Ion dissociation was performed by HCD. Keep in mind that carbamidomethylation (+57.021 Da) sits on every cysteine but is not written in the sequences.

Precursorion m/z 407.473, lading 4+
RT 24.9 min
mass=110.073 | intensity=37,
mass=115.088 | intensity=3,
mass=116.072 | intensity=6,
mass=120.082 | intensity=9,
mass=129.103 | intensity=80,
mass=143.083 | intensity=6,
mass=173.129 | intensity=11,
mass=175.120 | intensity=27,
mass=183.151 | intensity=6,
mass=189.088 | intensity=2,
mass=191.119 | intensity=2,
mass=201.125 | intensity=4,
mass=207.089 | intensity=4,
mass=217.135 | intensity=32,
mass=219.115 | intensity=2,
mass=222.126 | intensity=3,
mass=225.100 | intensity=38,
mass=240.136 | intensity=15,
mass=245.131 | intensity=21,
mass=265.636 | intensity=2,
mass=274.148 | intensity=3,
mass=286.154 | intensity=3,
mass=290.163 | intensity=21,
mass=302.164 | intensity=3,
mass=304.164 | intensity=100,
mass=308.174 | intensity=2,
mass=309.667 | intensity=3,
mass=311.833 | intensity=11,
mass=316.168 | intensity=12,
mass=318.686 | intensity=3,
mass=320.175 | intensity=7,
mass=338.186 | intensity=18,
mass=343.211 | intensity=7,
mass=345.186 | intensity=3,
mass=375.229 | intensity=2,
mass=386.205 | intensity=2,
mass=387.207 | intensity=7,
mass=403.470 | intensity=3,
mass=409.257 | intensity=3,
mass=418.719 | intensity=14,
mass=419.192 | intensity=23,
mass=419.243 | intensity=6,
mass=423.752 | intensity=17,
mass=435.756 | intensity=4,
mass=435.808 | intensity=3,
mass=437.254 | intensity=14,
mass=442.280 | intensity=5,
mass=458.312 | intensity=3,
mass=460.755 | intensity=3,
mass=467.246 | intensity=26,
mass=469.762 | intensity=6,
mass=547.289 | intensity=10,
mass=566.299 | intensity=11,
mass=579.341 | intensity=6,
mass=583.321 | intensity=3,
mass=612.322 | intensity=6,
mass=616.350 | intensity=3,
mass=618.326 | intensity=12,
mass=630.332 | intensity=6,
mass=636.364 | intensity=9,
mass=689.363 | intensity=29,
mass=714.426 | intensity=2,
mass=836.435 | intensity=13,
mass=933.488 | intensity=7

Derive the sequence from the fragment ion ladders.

A neutral mass of 1625.863 Da follows from the precursor at m/z 407.473 with charge 4+.

In the y series, reading runs from the C-terminus and begins at water plus a proton (19.018):
y1 175.120: +156.102 = R
y2 304.164: +129.044 = E
y3 419.192: +115.028 = D
y4 547.289: +128.097 = K
y5 618.326: +71.037 = A
y6 689.363: +71.037 = A
y7 836.435: +147.072 = F
y8 933.488: +97.053 = P
Mass difference, last y ion to MH+: 693.38 = an open gap

b-ion series, N-terminus onward, starting at 1.007 (a proton):
b2 225.100: +224.093 = a gap, perhaps H + S
b3 338.186: +113.086 = L/I
b4 437.254: +99.068 = V
b5 566.299: +129.045 = E

Joining the ladders at b 566.299 and y 933.488: 128.09 = K

The steps fix [224.093 Da]LVEKPFAAKDER, where a mass stands for residues that they leave open. Any L could be I.

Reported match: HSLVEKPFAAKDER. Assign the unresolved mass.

224.093 = HS (calculated 224.091)
Its calculated mass is 1625.853 Da, and the precursor gives 1625.863.

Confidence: 0.99
Peak labels:
110.07: imm. H
115.09: internal AA-CO
120.08: imm. F
143.08: internal AA
173.13: internal SL-CO
175.12: y1
191.12: internal FA-CO
201.13: internal SL
207.09: b2-H2O
217.14: internal PF-CO
219.12: internal FA
225.10: b2
245.13: internal PF
265.64: y4-NH3++
274.15: y4++
286.15: y2-H2O
304.16: y2
309.67: y5++
311.83: y8+++
316.17: internal PFA
320.18: b3-H2O
338.19: b3
345.19: y6++
386.21: internal AAKD
387.21: internal PFAA
409.26: a4
418.72: y7++
419.19: y3
419.24: b4-H2O
437.25: b4
460.76: b8-H2O++
467.25: y8++
469.76: b8++
547.29: y4
566.30: b5
618.33: y5
630.33: internal PFAAKD
689.36: y6
836.44: y7
933.49: y8